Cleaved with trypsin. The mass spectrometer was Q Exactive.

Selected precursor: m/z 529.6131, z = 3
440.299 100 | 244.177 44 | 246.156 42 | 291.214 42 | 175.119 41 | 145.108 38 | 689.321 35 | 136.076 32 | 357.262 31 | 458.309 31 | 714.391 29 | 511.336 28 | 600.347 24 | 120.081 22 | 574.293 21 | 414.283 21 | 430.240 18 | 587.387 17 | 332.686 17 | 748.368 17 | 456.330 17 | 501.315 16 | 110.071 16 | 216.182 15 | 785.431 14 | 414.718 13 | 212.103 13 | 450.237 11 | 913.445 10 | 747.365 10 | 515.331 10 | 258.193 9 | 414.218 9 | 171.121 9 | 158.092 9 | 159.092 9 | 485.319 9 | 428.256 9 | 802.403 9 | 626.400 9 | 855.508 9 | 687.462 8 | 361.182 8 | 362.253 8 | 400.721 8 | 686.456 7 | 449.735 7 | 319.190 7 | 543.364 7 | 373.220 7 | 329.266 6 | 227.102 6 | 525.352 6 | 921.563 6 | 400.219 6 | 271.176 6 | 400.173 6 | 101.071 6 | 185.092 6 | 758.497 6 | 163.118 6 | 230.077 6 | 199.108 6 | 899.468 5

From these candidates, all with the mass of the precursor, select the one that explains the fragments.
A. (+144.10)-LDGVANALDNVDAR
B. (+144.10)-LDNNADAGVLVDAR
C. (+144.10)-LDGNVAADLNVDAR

A fits best. b and y ions matched: 12 for A, 5 for B and 10 for C.

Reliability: almost certain, 99%
Assignments: 175.119 -> y1+, 246.156 -> y2+, 361.182 -> y3+, 574.293 -> y5+, 689.321 -> y6+, 802.403 -> y7+, 258.193 -> b1+, 373.220 -> b2+, 430.240 -> b3+, 600.347 -> b5+, 714.391 -> b6+, 785.431 -> b7+, 158.092 -> y1-NH3+, 145.108 -> cleaved tag